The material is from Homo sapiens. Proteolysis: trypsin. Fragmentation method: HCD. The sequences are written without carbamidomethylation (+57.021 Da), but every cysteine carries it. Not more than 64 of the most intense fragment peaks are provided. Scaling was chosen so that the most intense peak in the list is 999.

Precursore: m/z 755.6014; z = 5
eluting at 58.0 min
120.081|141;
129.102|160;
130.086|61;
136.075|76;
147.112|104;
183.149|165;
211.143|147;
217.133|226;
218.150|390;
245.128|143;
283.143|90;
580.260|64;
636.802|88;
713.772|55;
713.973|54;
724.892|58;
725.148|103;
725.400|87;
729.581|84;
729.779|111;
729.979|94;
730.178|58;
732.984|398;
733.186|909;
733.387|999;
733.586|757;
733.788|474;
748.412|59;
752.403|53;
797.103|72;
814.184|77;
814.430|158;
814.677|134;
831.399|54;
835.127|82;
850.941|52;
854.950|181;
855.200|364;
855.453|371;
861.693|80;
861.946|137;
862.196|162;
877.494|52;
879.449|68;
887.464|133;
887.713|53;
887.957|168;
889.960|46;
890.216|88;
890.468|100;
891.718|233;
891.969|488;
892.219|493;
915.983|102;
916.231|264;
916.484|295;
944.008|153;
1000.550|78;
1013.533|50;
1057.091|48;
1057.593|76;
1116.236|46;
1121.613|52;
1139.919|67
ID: LPFYNQDHEKLFELILMEEIRFPRTLGPEAK
ID confidence: 90%
Mods: none
Calculated mass: 3772.9651 Da
Error: +1.5 ppm
Protein match: RAC-alpha serine/threonine-protein kinase (AKT1, P31749)
Species: Homo sapiens
Neutral mass: 3772.971 Da
What each peak is: imm. F 120.081, y1-H2O 129.102, y1-NH3 130.086, imm. Y 136.075, y1 147.112, a2 183.149, b2 211.143, y2 218.150, b10 2+ 636.802, y30 5+ 732.984, y30 5+ isotope 733.186, y30 5+ 2nd isotope 733.387, y30 5+ 3rd isotope 733.586, y20 3+ 797.103, b13 2+ 831.399, y22 3+ 877.494, y15 2+ 887.464, y16 2+ 944.008, y17 2+ 1000.550, y18 2+ 1057.091, y18 2+ isotope 1057.593, y19 2+ 1121.613